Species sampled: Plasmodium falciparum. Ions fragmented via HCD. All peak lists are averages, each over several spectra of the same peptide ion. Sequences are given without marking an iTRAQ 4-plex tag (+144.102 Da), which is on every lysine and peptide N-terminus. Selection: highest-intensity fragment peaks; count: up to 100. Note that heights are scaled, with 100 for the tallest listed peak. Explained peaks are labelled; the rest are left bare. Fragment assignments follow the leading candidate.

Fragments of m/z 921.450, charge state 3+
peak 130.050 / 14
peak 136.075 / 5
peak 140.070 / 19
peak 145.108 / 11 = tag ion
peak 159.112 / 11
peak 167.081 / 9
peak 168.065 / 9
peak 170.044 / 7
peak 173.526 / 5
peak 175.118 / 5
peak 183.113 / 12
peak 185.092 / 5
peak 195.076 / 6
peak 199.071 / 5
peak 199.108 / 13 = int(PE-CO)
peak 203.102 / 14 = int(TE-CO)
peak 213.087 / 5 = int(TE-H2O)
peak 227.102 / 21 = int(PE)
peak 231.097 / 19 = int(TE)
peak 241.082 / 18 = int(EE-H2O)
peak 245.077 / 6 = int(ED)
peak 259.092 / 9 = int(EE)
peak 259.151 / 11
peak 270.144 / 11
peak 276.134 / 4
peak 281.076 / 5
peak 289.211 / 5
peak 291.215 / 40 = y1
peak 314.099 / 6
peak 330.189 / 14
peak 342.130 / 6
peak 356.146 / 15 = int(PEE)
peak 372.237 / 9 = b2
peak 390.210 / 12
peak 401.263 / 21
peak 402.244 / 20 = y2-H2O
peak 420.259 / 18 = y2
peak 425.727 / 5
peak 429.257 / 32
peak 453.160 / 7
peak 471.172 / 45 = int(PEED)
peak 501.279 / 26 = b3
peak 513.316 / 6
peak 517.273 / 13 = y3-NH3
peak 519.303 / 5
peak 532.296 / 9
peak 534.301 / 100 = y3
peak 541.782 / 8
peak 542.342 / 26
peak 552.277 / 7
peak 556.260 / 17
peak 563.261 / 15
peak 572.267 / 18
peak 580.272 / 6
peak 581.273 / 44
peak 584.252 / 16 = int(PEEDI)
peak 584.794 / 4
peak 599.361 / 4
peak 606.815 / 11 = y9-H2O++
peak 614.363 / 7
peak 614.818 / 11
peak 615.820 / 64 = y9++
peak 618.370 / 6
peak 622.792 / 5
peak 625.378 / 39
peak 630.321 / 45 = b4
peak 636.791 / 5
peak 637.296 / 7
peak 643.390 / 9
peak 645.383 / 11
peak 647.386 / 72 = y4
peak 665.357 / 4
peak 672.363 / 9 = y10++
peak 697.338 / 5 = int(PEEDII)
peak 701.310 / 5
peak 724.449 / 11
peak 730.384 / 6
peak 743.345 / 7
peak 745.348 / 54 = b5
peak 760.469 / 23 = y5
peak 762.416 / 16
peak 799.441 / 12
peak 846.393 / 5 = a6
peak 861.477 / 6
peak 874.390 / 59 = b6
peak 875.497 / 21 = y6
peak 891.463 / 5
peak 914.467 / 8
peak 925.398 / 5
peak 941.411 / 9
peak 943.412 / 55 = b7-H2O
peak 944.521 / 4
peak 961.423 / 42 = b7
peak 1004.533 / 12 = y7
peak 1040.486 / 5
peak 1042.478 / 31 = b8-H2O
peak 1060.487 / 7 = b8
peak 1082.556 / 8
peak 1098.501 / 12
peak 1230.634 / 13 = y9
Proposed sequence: VQEEDESVTEELPEEDIINEK (firm)
Mods: only the fixed ones | Monoisotopic mass: 2761.3273 Da | Share of listed intensity explained: 60% | Order not fixed by the main ion series: V1-Q2, T9-E11, P13-E14